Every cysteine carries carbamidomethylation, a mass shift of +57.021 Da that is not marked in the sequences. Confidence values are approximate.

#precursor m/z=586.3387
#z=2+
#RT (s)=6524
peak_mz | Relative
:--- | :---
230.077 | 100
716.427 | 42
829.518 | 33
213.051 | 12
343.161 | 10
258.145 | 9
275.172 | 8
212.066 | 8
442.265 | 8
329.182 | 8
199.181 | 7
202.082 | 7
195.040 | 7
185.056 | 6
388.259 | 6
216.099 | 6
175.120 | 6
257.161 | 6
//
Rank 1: DNILSQLLQK [99%]
Error: +1.7 ppm
Order taken from the database: D1-N2, S5-L7, Q9-K10
Labelled peaks: {"230.08": "b2", "716.43": "y6", "829.52": "y7", "213.05": "b2-NH3", "343.16": "b3", "258.15": "y2-NH3", "275.17": "y2", "212.07": "b2-H2O", "442.27": "ILSQ internal", "329.18": "LSQ internal", "202.08": "a2", "388.26": "y3", "216.10": "SQ internal", "257.16": "y2-H2O"}

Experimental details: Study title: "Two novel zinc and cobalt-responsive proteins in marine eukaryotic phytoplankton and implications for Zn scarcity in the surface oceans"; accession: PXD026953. Experimental condition: organism: Thalassiosira pseudonana; strain: CCMP1335; material: whole cells; treatment: cobalt added (no zinc); time: log phase; medium: EDTA-buffered trace metal seawater medium. Protein digestion was performed with trypsin. What were the spectra measured on? Q Exactive.